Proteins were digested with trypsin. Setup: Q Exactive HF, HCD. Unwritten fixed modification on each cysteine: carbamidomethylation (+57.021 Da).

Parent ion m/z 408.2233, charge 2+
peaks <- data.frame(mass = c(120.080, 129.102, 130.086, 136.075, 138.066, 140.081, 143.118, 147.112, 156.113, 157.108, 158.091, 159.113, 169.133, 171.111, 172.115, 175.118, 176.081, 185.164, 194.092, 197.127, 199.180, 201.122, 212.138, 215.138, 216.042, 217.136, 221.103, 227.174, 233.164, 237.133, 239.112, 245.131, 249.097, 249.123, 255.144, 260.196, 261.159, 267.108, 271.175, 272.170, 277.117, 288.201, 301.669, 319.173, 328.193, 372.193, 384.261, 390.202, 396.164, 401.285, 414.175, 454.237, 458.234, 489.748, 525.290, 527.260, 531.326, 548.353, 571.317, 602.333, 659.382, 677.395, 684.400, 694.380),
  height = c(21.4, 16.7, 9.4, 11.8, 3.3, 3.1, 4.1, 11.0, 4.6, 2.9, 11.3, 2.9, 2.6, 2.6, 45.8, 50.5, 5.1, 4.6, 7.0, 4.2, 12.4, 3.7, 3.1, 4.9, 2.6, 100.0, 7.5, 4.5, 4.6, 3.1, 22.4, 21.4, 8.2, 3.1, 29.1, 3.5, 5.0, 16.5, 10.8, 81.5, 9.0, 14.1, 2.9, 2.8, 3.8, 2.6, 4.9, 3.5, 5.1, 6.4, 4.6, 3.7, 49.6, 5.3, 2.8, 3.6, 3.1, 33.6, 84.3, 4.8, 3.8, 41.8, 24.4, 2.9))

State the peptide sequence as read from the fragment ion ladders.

Precursor at m/z 408.2233 and 2+, hence neutral mass 814.432 Da.

The y ions, taken from the C-terminus, build up from water plus a proton (19.018):
y1 175.118: +156.100 = R
y2 272.170: +97.052 = P
y? 458.234: +186.064 = a gap that fits W, or A + D, or E + G (order open)
y? 571.317: +113.083 = L/I
y? 684.400: +113.083 = L/I
What is left from the last y ion to MH+: 131.04 = M

Putting the steps together: MLL[186.064 Da]PR. This is not a full sequence. Mass does not tell L from I, so L stands for either.

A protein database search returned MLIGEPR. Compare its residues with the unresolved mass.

GE accounts for the 186.064 gap (calc. 186.064).
Peptide mass: 814.437 Da (calculated).

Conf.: 99%
Identified fragments: [(175.118, "y1"), (272.170, "y2"), (458.234, "y4"), (571.317, "y5"), (684.400, "y6"), (245.131, "b2"), (157.108, "y1-H2O"), (158.091, "y1-NH3"), (255.144, "y2-NH3"), (217.136, "a2"), (143.118, "int IG-CO"), (171.111, "int IG"), (199.180, "int LI-CO"), (227.174, "int LI")]